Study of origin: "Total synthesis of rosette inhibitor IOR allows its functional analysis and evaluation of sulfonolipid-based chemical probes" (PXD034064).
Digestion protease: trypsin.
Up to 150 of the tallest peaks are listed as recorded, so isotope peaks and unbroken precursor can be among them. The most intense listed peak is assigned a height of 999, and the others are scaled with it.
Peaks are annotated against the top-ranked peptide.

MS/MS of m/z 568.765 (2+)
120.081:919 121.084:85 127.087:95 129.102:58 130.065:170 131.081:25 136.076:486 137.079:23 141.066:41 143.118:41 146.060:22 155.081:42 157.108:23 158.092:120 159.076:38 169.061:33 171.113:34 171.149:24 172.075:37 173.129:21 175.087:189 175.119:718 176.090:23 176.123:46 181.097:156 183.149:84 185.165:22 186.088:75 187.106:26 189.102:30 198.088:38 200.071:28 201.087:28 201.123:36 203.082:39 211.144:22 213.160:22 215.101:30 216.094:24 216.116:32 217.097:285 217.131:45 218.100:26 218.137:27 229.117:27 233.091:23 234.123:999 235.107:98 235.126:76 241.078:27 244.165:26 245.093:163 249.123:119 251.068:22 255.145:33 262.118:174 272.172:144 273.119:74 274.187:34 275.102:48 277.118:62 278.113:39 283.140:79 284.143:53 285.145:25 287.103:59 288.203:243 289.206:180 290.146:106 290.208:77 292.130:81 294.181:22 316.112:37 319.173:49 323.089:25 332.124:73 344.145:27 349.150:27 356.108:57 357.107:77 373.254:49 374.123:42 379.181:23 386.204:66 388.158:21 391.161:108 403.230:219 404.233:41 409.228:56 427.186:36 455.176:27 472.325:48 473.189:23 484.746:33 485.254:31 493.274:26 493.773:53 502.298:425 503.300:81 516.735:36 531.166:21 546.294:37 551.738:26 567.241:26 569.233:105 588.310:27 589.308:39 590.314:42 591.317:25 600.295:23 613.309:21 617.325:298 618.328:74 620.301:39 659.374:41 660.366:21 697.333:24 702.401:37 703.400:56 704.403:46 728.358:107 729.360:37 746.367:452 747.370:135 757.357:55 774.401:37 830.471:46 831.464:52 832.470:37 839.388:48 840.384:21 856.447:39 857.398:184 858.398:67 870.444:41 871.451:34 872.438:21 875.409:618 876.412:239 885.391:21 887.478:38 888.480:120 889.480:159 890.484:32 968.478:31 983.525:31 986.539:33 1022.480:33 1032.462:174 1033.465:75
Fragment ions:
* 120.08 = imm. F
* 121.08 = imm. F M+1
* 157.11 = y1-H2O
* 158.09 = y1-NH3
* 175.12 = y1
* 176.12 = y1 M+1
* 185.17 = internal VL-CO
* 187.11 = internal DV-CO
* 201.12 = internal LD-CO
* 213.16 = internal VL
* 215.10 = internal DV
* 229.12 = internal LD
* 234.12 = a2
* 235.13 = a2 M+1
* 245.09 = b2-NH3
* 249.12 = internal FE-CO
* 262.12 = b2
* 273.12 = y2-NH3
* 277.12 = internal FE
* 290.15 = y2
* 344.15 = internal EDV
* 386.20 = y3-NH3
* 391.16 = b3
* 403.23 = y3
* 404.23 = y3 M+1
* 473.19 = internal EEDV
* 502.30 = y4
* 503.30 = y4 M+1
* 600.30 = y5-NH3
* 617.33 = y5
* 618.33 = y5 M+1
* 728.36 = y6-H2O
* 729.36 = y6-H2O M+1
* 746.37 = y6
* 747.37 = y6 M+1
* 857.40 = y7-H2O
* 858.40 = y7-H2O M+1
* 875.41 = y7
* 876.41 = y7 M+1
* 1022.48 = y8
Rank 1: NFEEDVLDR
Probability correct: 99%
Cleavages seen: 8 of 8
Source protein: TOG domain-containing protein (PTSG_07596, F2UH81)
Position in protein: 445-453
Measured neutral mass: 1135.515 Da